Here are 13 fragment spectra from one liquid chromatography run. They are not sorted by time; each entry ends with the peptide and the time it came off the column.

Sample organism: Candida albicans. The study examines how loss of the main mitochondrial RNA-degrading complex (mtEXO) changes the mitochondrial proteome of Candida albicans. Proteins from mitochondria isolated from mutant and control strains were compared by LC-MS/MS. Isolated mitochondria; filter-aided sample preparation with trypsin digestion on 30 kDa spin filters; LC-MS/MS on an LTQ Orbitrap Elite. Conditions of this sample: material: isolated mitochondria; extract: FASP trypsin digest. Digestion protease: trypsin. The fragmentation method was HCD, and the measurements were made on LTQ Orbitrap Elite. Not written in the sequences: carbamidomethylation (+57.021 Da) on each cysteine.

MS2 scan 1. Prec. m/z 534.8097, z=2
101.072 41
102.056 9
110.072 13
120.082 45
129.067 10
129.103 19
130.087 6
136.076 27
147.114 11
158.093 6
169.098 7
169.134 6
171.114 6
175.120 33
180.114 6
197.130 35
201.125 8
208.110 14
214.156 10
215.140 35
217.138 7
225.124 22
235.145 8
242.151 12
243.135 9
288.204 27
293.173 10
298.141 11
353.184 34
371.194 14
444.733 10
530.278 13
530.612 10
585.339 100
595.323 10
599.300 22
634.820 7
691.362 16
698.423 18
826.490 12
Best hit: ELQIPAEIR (99%)
Labelled peaks: 585.339: y5, 101.072: immonium Q, 215.140: a2, 353.184: b3-18, 175.120: y1, 288.204: y2, 225.124: b2-18, 698.423: y6, 371.194: b3, 826.490: y7, 242.151: int LQ, 298.141: int PAE, 293.173: y5^2+, 214.156: int LQ-28, 102.056: a1, 243.135: b2, 169.098: int PA, 158.093: y1-17
RT: 77.0 min

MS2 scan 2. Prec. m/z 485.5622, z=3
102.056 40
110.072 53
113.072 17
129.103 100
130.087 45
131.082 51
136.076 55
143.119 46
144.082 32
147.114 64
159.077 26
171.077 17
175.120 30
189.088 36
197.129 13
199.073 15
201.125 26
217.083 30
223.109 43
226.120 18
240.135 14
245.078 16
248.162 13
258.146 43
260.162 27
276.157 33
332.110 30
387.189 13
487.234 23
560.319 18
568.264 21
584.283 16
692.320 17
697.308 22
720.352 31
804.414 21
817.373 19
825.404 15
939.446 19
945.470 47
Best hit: ASEDLNKEYEEK (99%)
Labelled peaks: 129.103: y1-18, 147.114: y1, 136.076: immonium Y, 131.082: a2, 130.087: y1-17, 258.146: y2-18, 102.056: immonium E, 276.157: y2, 332.110: int SED, 159.077: b2, 697.308: y5, 568.264: y4, 939.446: y7, 692.320: y11^2+, 584.283: y9^2+, 825.404: y6, 387.189: y3-18
RT: 27.2 min

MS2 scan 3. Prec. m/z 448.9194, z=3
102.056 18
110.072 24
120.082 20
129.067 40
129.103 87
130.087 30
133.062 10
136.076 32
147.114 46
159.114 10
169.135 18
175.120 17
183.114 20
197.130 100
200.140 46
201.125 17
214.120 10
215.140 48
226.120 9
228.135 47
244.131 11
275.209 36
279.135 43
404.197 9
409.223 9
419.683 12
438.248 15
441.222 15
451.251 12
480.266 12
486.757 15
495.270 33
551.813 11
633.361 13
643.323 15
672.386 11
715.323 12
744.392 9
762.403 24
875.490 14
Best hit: EIINLEDKDKK (99%)
Labelled peaks: 129.103: y1-18, 215.140: a2, 147.114: y1, 275.209: y2, 495.270: y8^2+, 130.087: y1-17, 762.403: y6, 102.056: a1, 486.757: y8-17^2+, 438.248: y7^2+, 875.490: y7, 633.361: y5, 551.813: y9^2+, 744.392: y6-18
RT: 33.1 min

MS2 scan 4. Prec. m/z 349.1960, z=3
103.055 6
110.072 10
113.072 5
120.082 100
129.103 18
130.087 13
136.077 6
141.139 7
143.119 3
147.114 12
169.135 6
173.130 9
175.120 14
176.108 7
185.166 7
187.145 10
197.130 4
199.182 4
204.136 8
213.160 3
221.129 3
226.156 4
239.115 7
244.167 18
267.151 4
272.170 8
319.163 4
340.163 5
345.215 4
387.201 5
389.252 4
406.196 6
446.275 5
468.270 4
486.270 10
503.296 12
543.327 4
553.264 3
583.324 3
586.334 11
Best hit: FTTLTHTPK (99%)
Labelled peaks: 120.082: immonium F, 129.103: y1-18, 244.167: y2, 130.087: y1-17, 147.114: y1, 110.072: immonium H, 239.115: int TH, 340.163: int THT, 226.156: y2-18, 345.215: y3, 583.324: y5, 221.129: a2
RT: 30.0 min

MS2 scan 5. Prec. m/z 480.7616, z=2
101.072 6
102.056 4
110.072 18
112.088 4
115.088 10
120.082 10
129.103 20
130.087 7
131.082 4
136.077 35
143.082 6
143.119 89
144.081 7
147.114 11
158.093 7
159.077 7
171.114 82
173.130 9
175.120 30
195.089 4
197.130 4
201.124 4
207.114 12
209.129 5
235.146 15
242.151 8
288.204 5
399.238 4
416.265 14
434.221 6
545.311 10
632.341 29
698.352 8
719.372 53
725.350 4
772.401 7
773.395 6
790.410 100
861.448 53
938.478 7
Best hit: VAASSEQLR (99%)
Labelled peaks: 790.410: y7, 143.119: a2, 171.114: b2, 719.372: y6, 861.448: y8, 175.120: y1, 632.341: y5, 416.265: y3, 545.311: y4, 115.088: int AA-28, 242.151: b3, 772.401: y7-18, 158.093: y1-17, 159.077: int AS, 143.082: int AA, 101.072: immonium Q, 288.204: y2, 102.056: immonium E, 131.082: int AS-28, 399.238: y3-17, 112.088: immonium R-17
RT: 24.0 min

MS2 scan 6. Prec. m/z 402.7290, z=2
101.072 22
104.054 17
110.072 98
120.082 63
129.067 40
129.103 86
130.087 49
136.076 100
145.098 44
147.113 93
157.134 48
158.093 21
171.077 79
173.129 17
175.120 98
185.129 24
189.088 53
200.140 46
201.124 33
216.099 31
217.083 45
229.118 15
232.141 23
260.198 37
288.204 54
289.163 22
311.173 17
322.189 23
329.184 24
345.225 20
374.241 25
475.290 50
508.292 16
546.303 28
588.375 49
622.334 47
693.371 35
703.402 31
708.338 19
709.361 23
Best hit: TDLTNLK (99%)
Labelled peaks: 147.113: y1, 129.103: y1-18, 189.088: a2, 475.290: y4, 588.375: y5, 130.087: y1-17, 217.083: b2, 260.198: y2, 703.402: y6, 374.241: y3, 329.184: int LTN, 311.173: int LTN-18
RT: 37.4 min

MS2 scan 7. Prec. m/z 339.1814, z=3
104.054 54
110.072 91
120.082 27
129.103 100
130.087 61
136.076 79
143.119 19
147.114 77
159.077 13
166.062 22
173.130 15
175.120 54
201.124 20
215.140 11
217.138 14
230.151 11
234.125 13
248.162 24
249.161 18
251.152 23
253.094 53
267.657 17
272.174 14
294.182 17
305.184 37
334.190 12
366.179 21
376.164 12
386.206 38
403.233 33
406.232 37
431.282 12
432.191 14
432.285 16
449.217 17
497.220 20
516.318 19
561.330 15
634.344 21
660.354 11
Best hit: MIHDITGTK (99%)
Labelled peaks: 129.103: y1-18, 110.072: immonium H, 147.114: y1, 130.087: y1-17, 104.054: immonium M, 253.094: int HD, 386.206: y7^2+, 305.184: y3, 406.232: y4, 248.162: y2, 251.152: int IH, 366.179: int IHD, 634.344: y6, 497.220: b4, 217.138: a2, 159.077: int TG, 215.140: int IT, 230.151: y2-18
RT: 28.6 min

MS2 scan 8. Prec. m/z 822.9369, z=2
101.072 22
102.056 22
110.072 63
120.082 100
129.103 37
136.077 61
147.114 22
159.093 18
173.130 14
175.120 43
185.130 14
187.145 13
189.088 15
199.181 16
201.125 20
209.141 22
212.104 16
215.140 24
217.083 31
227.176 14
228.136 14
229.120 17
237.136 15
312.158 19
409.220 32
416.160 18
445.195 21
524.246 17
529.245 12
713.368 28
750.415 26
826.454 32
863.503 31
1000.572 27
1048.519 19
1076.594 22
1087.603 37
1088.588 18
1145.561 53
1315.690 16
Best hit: DTLDLSHLLLDSFR (99%)
Labelled peaks: 120.082: immonium F, 110.072: immonium H, 175.120: y1, 1087.603: y9, 409.220: y3, 863.503: y7, 217.083: b2, 1000.572: y8, 750.415: y6, 215.140: int TL, 445.195: b4, 201.125: int LS, 312.158: b3-18, 229.120: int LD, 524.246: y4, 199.181: int LL-28, 1315.690: y11, 189.088: a2, 227.176: int LL, 173.130: int LS-28, 187.145: int TL-28
RT: 162.3 min

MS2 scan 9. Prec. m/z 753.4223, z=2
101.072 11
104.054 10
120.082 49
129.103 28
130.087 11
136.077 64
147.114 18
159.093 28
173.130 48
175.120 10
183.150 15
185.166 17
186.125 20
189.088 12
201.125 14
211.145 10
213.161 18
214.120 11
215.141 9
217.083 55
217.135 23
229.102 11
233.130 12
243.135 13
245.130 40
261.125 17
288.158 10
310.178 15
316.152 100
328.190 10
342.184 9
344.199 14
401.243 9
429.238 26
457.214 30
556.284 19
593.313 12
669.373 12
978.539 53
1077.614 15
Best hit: TDVIVPMLDVLYK (99%)
Labelled peaks: 316.152: b3, 136.077: immonium Y, 217.083: b2, 978.539: y8, 457.214: int PMLD, 129.103: y1-18, 429.238: b4, 556.284: int PMLDV, 213.161: int VI, 147.114: y1, 185.166: int VI-28, 1077.614: y9, 310.178: y2, 669.373: int PMLDVL, 189.088: a2, 229.102: int PM, 130.087: y1-17, 104.054: immonium M, 328.190: int DVI, 288.158: a3, 401.243: a4, 342.184: int PML
RT: 153.5 min

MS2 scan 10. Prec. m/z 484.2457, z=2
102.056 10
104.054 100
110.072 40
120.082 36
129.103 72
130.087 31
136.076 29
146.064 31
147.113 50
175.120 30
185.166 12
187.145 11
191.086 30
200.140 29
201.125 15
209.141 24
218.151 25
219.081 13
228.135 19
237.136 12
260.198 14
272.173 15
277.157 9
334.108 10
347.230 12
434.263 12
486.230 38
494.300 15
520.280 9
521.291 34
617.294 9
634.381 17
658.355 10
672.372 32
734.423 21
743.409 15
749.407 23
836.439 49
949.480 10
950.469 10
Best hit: MSDLSSSLK (99%)
Labelled peaks: 104.054: immonium M, 129.103: y1-18, 147.113: y1, 836.439: y8, 521.291: y5, 130.087: y1-17, 191.086: a2, 749.407: y7, 634.381: y6, 201.125: int LS, 260.198: y2, 219.081: b2, 347.230: y3, 434.263: y4, 334.108: b3
RT: 45.2 min

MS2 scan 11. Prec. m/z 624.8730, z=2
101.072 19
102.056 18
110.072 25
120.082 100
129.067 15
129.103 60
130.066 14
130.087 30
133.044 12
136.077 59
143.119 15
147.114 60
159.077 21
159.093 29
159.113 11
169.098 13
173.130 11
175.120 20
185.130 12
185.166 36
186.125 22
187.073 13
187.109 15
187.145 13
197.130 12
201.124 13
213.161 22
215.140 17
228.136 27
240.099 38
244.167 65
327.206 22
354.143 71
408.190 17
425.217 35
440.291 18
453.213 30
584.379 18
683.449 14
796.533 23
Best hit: [-17.0265]-QQNVLVLNIPK (99%)
Labelled peaks: 354.143: b3, 244.167: y2, 129.103: y1-18, 147.114: y1, 240.099: b2, 425.217: a4, 130.087: y1-17, 453.213: b4, 796.533: y7, 327.206: int NVL, 101.072: immonium Q, 440.291: int LVLN, 584.379: y5, 683.449: y6
RT: 119.5 min

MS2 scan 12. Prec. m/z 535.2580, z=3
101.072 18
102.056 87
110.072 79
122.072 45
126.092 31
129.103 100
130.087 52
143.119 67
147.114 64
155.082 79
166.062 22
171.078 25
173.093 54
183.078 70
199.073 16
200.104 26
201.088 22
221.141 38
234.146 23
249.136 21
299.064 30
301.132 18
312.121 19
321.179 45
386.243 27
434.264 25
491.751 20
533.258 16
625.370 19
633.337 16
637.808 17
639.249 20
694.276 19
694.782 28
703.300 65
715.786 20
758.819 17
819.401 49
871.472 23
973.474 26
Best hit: EAESSTQSNHVISSK (99%)
Labelled peaks: 129.103: y1-18, 102.056: a1, 110.072: immonium H, 183.078: b2-18, 147.114: y1, 173.093: a2, 130.087: y1-17, 321.179: y3, 434.264: y4, 871.472: y8, 234.146: y2, 201.088: b2, 491.751: y9-17^2+, 312.121: b3-18, 101.072: immonium Q
RT: 21.7 min

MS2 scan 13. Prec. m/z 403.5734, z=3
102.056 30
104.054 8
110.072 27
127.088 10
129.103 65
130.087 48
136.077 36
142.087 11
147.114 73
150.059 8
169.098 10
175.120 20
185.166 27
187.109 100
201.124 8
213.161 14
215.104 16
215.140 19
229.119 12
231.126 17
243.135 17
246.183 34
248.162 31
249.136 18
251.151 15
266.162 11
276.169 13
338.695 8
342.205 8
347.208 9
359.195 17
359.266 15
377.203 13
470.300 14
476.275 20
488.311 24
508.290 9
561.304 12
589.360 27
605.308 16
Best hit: KHLENVEIVK (99%)
Labelled peaks: 147.114: y1, 129.103: y1-18, 130.087: y1-17, 246.183: y2, 102.056: immonium E, 110.072: immonium H, 488.311: y4, 249.136: b2-17, 605.308: b5-17, 359.266: y3, 470.300: y4-18, 266.162: b2, 508.290: b4, 342.205: y6-18^2+
RT: 29.7 min